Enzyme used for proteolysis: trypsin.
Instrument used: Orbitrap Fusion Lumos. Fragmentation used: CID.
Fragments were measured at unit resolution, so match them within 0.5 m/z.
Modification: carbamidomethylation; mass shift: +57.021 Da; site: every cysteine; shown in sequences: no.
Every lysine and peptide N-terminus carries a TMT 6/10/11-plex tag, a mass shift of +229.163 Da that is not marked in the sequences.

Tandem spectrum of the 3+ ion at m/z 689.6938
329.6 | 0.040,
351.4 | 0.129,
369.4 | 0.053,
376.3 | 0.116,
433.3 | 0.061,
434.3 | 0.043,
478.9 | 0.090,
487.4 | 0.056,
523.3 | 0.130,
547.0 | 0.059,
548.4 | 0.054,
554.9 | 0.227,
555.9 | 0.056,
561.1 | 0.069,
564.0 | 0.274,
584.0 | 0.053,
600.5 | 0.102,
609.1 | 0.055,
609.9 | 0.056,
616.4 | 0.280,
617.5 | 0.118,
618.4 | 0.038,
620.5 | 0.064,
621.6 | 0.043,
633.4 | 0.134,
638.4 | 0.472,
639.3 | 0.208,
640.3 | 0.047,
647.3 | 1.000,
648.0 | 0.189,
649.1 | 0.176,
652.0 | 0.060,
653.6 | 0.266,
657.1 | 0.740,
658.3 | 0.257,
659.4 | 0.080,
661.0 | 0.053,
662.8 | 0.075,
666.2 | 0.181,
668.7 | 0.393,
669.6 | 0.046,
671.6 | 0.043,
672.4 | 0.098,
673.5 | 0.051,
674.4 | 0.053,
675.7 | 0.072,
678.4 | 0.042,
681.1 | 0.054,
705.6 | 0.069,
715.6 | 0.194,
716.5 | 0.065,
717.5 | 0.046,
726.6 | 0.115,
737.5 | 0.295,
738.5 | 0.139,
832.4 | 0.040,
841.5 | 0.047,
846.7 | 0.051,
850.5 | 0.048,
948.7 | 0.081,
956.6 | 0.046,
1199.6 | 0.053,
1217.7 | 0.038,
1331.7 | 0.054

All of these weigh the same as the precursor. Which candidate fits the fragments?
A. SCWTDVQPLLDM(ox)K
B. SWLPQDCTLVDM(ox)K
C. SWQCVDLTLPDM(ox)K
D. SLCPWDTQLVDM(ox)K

(B)

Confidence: confident
Labelled peaks:
mz,ion
369.4,y4++
376.3,y1+
478.9,b6++
523.3,y2+
600.5,b8-H2O++
616.4,b3+
617.5,b3+ isotope
620.5,y3-H2O+
638.4,y3+
639.3,y3+ isotope
657.1,b9-H2O++
666.2,b9++
715.6,b10++
726.6,y10++
737.5,y4+
738.5,y4+ isotope
841.5,b5+
846.7,b12++
850.5,y5+
956.6,b6+
1199.6,b8-H2O+
1217.7,b8+